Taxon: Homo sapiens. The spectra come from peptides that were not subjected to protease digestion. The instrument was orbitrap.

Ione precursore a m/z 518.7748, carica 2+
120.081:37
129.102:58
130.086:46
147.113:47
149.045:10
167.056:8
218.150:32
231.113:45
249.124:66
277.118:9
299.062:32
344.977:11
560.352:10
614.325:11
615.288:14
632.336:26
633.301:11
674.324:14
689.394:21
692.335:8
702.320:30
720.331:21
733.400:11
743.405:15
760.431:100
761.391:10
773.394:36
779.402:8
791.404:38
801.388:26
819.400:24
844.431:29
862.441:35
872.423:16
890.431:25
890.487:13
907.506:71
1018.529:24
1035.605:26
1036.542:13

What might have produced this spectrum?
EFAERSVAK
Confidence in the match: 99%

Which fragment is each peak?
120.08 -> immonium F; 129.10 -> y1-H2O+; 130.09 -> y1-NH3+; 147.11 -> y1+; 218.15 -> y2+; 249.12 -> a2+; 277.12 -> b2+; 560.35 -> y5+; 615.29 -> b5-H2O+; 633.30 -> b5+; 689.39 -> y6+; 692.34 -> a6+; 702.32 -> b6-H2O+; 720.33 -> b6+; 743.41 -> y7-NH3+; 760.43 -> y7+; 791.40 -> a7+; 801.39 -> b7-H2O+; 819.40 -> b7+; 862.44 -> a8+; 872.42 -> b8-H2O+; 890.43 -> b8+; 907.51 -> y8+; 1036.54 -> precursor+